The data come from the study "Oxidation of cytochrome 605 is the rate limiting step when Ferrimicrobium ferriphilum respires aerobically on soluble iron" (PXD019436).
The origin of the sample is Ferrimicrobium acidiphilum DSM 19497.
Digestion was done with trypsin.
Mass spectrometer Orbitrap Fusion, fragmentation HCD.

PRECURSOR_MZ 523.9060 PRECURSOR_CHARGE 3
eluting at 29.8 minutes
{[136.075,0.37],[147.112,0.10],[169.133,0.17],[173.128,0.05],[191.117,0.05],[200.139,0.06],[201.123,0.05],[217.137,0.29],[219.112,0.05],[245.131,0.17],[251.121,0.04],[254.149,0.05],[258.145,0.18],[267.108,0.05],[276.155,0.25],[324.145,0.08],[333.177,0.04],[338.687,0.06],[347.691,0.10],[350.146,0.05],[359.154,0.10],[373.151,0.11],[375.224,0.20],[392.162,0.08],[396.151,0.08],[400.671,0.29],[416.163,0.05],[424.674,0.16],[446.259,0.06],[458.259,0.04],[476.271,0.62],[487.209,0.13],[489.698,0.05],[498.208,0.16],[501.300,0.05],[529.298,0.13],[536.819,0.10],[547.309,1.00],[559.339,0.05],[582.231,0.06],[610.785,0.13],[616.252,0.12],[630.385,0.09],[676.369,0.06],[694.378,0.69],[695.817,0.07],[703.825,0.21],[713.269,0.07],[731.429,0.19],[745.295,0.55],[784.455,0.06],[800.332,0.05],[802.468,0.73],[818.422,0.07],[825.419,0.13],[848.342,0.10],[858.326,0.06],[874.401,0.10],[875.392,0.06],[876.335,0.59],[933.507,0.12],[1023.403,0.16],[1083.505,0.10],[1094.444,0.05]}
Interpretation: YWHEEMFATVEK (0.99)
Elemental formula: C73H100N16O21S
Mass error: -0.5 ppm
Cleavages seen: 11 of 11
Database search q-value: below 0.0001
From protein: L-glyceraldehyde 3-phosphate reductase (gpr3, A0A0D8FSN1)
Protein positions: 249-260
Species: Ferrimicrobium acidiphilum
Identified fragments:
ion	m/z
y1	147.112
y2	276.155
y3	375.224
y4	476.271
y5	547.309
y6	694.378
y6++	347.691
y7	825.419
y9	1083.505
y10++	610.785
y11++	703.825
b2	350.146
b3	487.209
b4	616.252
b5	745.295
b5++	373.151
b6	876.335
b7	1023.403
b8	1094.444
y2-H2O	258.145
y4-H2O	458.259
y5-H2O	529.298
y6-H2O	676.369
y6-H2O++	338.687
b6-H2O	858.326
a6	848.342
internal TV-CO	173.128
internal FA-CO	191.117
internal TV	201.123
internal FA	219.112
internal HE	267.108
internal WH	324.145
internal HEE	396.151
internal WHEE	582.231
imm(Y)	136.075
Probable co-eluting peptide: LMATAIIEGK (2+, m/z 523.80): b2 245.131, y3 333.177, y4 446.259, y6 630.385, y7 731.429, y8 802.468, y9 933.507